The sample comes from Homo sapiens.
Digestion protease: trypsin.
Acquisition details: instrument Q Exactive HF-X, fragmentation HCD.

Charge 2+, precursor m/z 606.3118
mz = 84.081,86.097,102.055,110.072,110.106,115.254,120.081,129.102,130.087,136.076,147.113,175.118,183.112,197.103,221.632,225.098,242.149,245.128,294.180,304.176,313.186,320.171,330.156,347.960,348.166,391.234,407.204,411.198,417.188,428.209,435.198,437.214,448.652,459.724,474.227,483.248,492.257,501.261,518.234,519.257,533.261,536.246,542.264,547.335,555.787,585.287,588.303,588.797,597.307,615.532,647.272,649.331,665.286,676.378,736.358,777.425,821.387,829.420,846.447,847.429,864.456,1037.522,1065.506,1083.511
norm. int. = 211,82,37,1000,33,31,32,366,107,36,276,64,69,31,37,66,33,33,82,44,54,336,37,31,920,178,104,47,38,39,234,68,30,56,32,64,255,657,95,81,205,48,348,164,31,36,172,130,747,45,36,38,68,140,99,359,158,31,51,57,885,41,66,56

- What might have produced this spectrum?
  (pyro)-QVHSTERPFK
Confidence in the match: high

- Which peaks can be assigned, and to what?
  147.113 y1 | 294.180 y2 | 391.234 y3 | 547.335 y4 | 676.378 y5 | 777.425 y6 | 864.456 y7 | 501.261 y8^2+ | 348.166 b3 | 435.198 b4 | 536.246 b5 | 665.286 b6 | 821.387 b7 | 411.198 b7^2+ | 459.724 b8^2+ | 1065.506 b9 | 533.261 b9^2+ | 129.102 y1-H2O | 130.087 y1-NH3 | 846.447 y7-H2O | 847.429 y7-NH3 | 492.257 y8-H2O^2+ | 330.156 b3-H2O | 417.188 b4-H2O | 518.234 b5-H2O | 647.272 b6-H2O | 183.112 a2 | 320.171 a3 | 407.204 a4 | 597.307 precursor-H2O^2+ | 197.103 int HS-CO | 225.098 int HS | 245.128 int PF | 474.227 int STER | 84.081 imm K-NH3 | 102.055 imm E | 110.072 imm H | 120.081 imm F